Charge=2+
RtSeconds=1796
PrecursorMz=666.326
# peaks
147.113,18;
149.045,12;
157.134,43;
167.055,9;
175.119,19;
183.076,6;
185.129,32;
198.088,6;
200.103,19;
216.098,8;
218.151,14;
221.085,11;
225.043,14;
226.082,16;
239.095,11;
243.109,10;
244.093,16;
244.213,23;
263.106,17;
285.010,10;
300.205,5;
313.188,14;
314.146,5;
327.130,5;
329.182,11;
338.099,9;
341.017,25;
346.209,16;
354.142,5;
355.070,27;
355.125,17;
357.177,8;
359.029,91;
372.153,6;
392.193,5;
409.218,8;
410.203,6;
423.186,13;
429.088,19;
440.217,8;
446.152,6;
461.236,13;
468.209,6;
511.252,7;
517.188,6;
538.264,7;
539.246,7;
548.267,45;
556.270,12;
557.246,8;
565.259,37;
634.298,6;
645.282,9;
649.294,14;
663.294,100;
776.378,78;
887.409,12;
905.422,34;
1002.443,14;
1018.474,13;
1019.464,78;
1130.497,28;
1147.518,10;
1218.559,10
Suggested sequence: LAQNEIDSDQAK
How sure: high, 99%
Elemental formula: C54H90N16O23 | Calculated mass: 1330.6365 Da | Matched intensity: 64% | Backbone bonds with an ion: 11 of 11 | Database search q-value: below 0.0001 | Organism: Entamoeba histolytica | Neutral mass: 1330.637 Da
Peaks accounted for: 147.113 is y1, 157.134 is a2, 185.129 is b2, 200.103 is internal AQ, 216.098 is internal NE-CO, 218.151 is y2, 226.082 is internal NE-H2O, 243.109 is internal QN, 244.093 is internal NE, 313.188 is b3, 314.146 is internal AQN, 329.182 is y3-NH3, 346.209 is y3, 354.142 is internal QNE-H2O, 357.177 is internal NEI, 372.153 is internal QNE, 409.218 is b4-H2O, 410.203 is b4-NH3, 446.152 is internal DSDQ, 461.236 is y4, 538.264 is b5-H2O, 539.246 is b5-NH3, 548.267 is y5, 556.270 is b5, 565.259 is y10-H2O^2, 645.282 is y6-H2O, 663.294 is y6, 776.378 is y7, 887.409 is y8-H2O, 905.422 is y8, 1002.443 is y9-NH3, 1019.464 is y9, 1130.497 is y10-NH3, 1147.518 is y10, 1218.559 is y11

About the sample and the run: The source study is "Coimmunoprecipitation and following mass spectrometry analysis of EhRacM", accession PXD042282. The sample was sourced from Entamoeba histolytica HM-1:IMSS. Conditions of this sample: strain: HM-1:IMSS; material: trophozoites; genotype: empty vector (pEhEx-HA mock); treatment: DSP crosslinking; medium: BIS medium; extract: anti-HA co-immunoprecipitation eluate. The proteins had been digested by trypsin. Note that the instrument was Orbitrap Fusion Lumos.